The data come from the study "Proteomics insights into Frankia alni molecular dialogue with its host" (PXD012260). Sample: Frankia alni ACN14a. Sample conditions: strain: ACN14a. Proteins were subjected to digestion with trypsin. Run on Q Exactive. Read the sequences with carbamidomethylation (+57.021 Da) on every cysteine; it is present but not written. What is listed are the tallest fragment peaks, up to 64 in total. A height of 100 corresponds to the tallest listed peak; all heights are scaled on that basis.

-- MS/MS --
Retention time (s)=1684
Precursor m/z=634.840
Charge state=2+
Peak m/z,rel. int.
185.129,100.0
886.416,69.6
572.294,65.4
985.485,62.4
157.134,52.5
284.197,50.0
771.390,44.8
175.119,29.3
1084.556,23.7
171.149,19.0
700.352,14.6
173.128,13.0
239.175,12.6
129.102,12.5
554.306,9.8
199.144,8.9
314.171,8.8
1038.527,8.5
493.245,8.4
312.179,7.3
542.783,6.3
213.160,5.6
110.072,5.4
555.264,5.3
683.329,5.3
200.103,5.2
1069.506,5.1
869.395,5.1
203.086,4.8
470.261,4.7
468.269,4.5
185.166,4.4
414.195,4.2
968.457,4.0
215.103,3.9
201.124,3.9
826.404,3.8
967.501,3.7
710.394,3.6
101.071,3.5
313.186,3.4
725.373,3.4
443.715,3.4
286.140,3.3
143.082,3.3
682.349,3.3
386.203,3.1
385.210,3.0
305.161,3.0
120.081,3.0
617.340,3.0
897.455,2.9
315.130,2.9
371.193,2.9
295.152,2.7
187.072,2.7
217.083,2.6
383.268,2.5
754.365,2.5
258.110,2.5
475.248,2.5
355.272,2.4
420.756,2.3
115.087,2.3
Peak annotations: y_1 (175.119), y_2 (312.179), y_4 (572.294), y_5 (700.352), y_6 (771.390), y_6^2 (386.203), y_7 (886.416), y_7^2 (443.715), y_8 (985.485), y_8^2 (493.245), y_9 (1084.556), y_9^2 (542.783), b_2 (185.129), b_3 (284.197), b_4 (383.268), y_2-NH3 (295.152), y_4-NH3 (555.264), y_5-NH3 (683.329), y_6-NH3 (754.365), y_7-NH3 (869.395), y_8-NH3 (968.457), a_2 (157.134), a_4 (355.272), internal VV-CO (171.149), internal LV-CO (185.166), internal DA (187.072), internal VV (199.144), internal AQ (200.103), internal LV (213.160), internal VD (215.103), internal VDA (286.140), internal VVD (314.171), internal DAQ (315.130), internal VVDA (385.210), internal VDAQ (414.195), immonium Q (101.071), immonium H (110.072)
Ranking:
#1 ALVVDAQPYHR (prob. 99%)
Mods: none
Monoisotopic mass: 1267.6673 Da
Intensity explained: 83%
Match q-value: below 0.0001
Precursor neutral mass: 1267.665 Da
Order taken from the database: A1-L2, P8-Y9